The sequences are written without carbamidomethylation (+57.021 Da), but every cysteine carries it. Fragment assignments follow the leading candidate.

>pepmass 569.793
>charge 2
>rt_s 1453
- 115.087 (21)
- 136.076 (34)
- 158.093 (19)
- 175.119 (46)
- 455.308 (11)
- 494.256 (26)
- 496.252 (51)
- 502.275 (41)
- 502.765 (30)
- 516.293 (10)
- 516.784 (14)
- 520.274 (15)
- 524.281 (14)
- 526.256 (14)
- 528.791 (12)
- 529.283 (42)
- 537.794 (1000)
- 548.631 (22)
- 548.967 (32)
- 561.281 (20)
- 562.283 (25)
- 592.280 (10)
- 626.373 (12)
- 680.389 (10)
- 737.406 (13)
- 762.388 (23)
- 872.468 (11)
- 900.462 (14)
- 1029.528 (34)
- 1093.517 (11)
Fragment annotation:
- y1 +R, 175.119
- y1-NH3, 158.093
- y5-CH4SO, 592.280
- y7-CH4SO, 762.388
- b7-CH4SO, 680.389
- b8-CH4SO, 737.406
- p-CH4SO^2, 537.794
- p-NH3^2, 561.281
- immonium Y, 136.076
Best candidate: GAR(me2)GLM(ox)NGYR
Reliability: 0.35

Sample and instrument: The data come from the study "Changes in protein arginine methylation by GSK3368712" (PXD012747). Sample organism: Homo sapiens. The protease used was trypsin. The peptide ions were fragmented by HCD.